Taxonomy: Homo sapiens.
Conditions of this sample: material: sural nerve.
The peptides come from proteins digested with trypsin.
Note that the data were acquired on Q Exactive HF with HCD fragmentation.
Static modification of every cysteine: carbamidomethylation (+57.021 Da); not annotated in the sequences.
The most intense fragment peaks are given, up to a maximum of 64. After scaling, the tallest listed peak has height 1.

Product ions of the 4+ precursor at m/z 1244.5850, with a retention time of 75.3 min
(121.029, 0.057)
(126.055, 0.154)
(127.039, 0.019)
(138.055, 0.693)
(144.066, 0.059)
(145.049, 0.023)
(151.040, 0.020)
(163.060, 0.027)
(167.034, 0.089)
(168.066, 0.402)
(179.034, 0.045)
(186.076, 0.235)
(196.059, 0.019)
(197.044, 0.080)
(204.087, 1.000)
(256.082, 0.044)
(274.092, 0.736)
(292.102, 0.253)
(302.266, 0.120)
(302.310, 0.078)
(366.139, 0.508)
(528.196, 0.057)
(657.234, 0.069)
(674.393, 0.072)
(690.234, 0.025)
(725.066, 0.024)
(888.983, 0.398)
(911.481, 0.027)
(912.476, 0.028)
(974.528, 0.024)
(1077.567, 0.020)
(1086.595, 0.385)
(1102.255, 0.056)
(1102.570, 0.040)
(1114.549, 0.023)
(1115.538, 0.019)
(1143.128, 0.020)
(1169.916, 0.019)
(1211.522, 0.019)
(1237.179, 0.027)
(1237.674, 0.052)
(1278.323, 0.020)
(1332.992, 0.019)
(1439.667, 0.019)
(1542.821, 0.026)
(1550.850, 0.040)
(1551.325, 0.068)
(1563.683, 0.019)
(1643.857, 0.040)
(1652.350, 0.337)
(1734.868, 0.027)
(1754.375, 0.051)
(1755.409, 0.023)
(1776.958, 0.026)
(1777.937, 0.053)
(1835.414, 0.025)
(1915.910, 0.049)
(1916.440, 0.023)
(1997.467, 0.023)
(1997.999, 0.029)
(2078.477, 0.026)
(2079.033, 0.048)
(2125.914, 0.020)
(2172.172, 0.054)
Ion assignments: no assignments
Best match: not identified
Neutral mass: 4974.311 Da